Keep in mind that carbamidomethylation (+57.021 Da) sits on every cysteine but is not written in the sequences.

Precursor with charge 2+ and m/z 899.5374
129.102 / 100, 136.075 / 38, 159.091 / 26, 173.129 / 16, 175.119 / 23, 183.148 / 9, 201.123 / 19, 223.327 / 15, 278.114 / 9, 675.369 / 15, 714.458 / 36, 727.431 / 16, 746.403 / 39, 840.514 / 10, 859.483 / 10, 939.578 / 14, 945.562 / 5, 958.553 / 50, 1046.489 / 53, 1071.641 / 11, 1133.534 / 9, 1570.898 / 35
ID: KVSLADLIVLAGTAAVEK - fairly confident, 90%
Formula: C81H144N20O25 | Theoretical neutral mass: 1797.0612 Da | Backbone bonds with an ion: 6 of 17
Ion assignments:
y1-H2O: 129.102
y7: 675.369
b7: 727.431
y8: 746.403
b8: 840.514
y9: 859.483
b9: 939.578
y10: 958.553
y11: 1071.641
y16: 1570.898

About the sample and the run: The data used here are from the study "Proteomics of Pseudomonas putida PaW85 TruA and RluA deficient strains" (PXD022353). Sample: Pseudomonas putida KT2440. Conditions of this sample: strain: PaW85 (KT2440 isogenic); material: whole cells; genotype: truA deletion; medium: M9 glucose + casamino acids; time: mid-log phase. Proteins were subjected to digestion with trypsin. The peptides were measured on LTQ Orbitrap XL.